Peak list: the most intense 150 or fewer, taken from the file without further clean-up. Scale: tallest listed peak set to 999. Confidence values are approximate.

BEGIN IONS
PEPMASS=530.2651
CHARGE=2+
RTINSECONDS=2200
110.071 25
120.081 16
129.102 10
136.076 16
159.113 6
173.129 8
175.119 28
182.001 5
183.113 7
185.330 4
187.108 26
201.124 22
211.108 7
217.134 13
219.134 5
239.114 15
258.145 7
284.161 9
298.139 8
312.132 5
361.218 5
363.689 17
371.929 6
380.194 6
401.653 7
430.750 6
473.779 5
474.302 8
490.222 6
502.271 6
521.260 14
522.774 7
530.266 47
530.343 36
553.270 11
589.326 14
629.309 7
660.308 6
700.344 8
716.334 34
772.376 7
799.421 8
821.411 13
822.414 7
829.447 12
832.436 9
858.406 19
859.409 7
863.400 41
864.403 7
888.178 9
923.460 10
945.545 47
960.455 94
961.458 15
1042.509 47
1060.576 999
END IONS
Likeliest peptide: VPFSNENPR (confidence 0.90)
Mods: none
Chemical formula: C46H70N14O15
Calculated monoisotopic mass: 1058.5145 Da
Mass error: +1.1 ppm
Matched intensity: 16%
From protein: Phosphatidylinositol 3,4,5-trisphosphate 5-phosphatase 1 (INPP5D, Q92835)
Organism: Homo sapiens
Residues whose order the peaks leave open: N5-P8
Identified fragments:
m/z 960.46: y8
m/z 530.27: parent++
m/z 863.40: y7
m/z 716.33: y6
m/z 175.12: y1
m/z 120.08: immonium F
m/z 961.46: y8 M+1
m/z 521.26: parent-H2O++
m/z 864.40: y7 M+1
m/z 629.31: y5

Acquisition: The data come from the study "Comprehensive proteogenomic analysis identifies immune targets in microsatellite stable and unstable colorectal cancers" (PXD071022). The sample was taken from Homo sapiens. Recorded for this sample: material: primary tumor tissue (colon); clinical group: colorectal adenocarcinoma; extract: HLA class I peptides (W6/32 immunoprecipitation). The peptides under study were measured in the absence of a protease digestion step. Instrument = Orbitrap Ascend.